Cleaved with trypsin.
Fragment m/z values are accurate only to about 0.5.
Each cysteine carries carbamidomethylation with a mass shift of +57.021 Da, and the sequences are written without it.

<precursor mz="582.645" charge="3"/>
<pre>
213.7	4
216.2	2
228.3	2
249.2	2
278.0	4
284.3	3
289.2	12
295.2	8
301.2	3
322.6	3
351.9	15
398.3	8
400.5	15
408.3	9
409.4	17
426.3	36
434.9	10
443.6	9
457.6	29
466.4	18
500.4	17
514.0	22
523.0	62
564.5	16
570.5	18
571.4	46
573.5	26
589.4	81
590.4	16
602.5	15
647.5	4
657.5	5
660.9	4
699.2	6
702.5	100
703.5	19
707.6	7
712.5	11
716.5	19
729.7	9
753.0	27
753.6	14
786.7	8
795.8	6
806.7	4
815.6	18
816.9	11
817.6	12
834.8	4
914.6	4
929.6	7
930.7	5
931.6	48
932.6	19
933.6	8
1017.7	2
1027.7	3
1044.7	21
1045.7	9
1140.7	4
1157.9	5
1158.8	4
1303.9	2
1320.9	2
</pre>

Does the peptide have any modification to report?
Modifications to report: none.

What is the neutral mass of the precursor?
The value is 1744.913 Da, the product of (m/z − 1.00728) and 3.

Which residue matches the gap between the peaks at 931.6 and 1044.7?
Observed difference: 113.1. Matching residue: leucine or isoleucine (L/I). Residue mass: 113.1.

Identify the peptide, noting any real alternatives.
RLQGFNTNILYHNR (near certain, 99%)

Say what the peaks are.
289.2 y2 | 426.3 y3 | 213.7 y3 2+ | 589.4 y4 | 295.2 y4 2+ | 702.5 y5 | 351.9 y5 2+ | 815.6 y6 | 929.6 y7 | 795.8 y13 2+ | 398.3 b3 | 228.3 b4 2+ | 602.5 b5 | 716.5 b6 | 817.6 b7 | 409.4 b7 2+ | 931.6 b8 | 466.4 b8 2+ | 1044.7 b9 | 523.0 b9 2+ | 1157.9 b10 | 1320.9 b11 | 660.9 b11 2+ | 729.7 b12 2+ | 571.4 y4-H2O | 400.5 b7-H2O 2+ | 914.6 b8-NH3 | 457.6 b8-H2O 2+ | 1027.7 b9-NH3 | 514.0 b9-H2O 2+ | 1140.7 b10-NH3 | 570.5 b10-H2O 2+ | 1303.9 b11-NH3 | 408.3 y3-H2O or y6 2+ | 786.7 b13 2+ or y13-H2O 2+ | 590.4 y4 M+1 | 703.5 y5 M+1 | 930.7 y7 M+1 | 932.6 b8 M+1 | 1045.7 b9 M+1 | 1158.8 b10 M+1

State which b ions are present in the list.
b3, b4, b5, b6, b7, b8, b9, b10, b11 and b12.